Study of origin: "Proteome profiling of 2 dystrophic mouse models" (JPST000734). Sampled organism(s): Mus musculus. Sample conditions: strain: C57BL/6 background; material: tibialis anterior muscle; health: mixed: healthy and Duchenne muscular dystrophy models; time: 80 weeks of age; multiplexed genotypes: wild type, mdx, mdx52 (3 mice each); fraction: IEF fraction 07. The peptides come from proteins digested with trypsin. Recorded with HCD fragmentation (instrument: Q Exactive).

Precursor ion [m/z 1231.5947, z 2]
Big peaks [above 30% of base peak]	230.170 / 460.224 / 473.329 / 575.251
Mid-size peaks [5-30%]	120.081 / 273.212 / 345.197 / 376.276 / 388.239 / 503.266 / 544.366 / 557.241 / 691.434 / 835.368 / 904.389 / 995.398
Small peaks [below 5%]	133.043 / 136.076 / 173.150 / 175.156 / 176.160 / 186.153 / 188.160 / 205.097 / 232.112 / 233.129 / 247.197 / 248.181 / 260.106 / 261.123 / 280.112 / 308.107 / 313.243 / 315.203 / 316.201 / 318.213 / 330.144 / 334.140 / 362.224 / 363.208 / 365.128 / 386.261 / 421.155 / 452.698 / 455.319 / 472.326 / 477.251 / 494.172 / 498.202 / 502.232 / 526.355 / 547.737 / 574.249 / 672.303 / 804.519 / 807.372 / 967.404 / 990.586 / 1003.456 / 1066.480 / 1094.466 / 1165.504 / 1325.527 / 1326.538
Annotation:
376.276 → y1
473.329 → y2
544.366 → y3
691.434 → y4
804.519 → y5
990.586 → y7
345.197 → b1
460.224 → b2
575.251 → b3
672.303 → b4
835.368 → b5
995.398 → b6
1094.466 → b7
1165.504 → b8
1325.527 → b9
455.319 → y2-18
526.355 → y3-18
557.241 → b3-18
807.372 → a5
967.404 → a6
205.097 → FG internal
232.112 → C[+57.0215]V-28 internal
233.129 → PY-28 internal
260.106 → C[+57.0215]V internal
261.123 → PY internal
280.112 → C[+57.0215]F-28 internal
308.107 → C[+57.0215]F internal
334.140 → FGE internal
365.128 → C[+57.0215]FG internal
421.155 → PYC[+57.0215] internal
494.172 → C[+57.0215]FGE internal
120.081 → imm(F)
133.043 → imm(C(cam))
136.076 → imm(Y)
230.170 → cleaved tag
1326.538 → b9+i
Best candidate: [+229.1629]-DDDPYC[+57.0215]VAC[+57.0215]FGELFAPK[+229.1629]
Confidence: secure, 99%
Alternative assignments: n/a
Molecular formula: C105[13C]8H166N22[15N]2O33S2 | Calculated mass: 2461.1700 Da | Precursor mass error: +2.0 ppm | Intensity explained: 85% | Bonds covered: 15 of 16 | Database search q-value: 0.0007 | Protein: Four and a half LIM domains protein 3 (Fhl3, Q9R059) | Protein positions: 204-220 | Order not fixed by the main ion series: G11-E12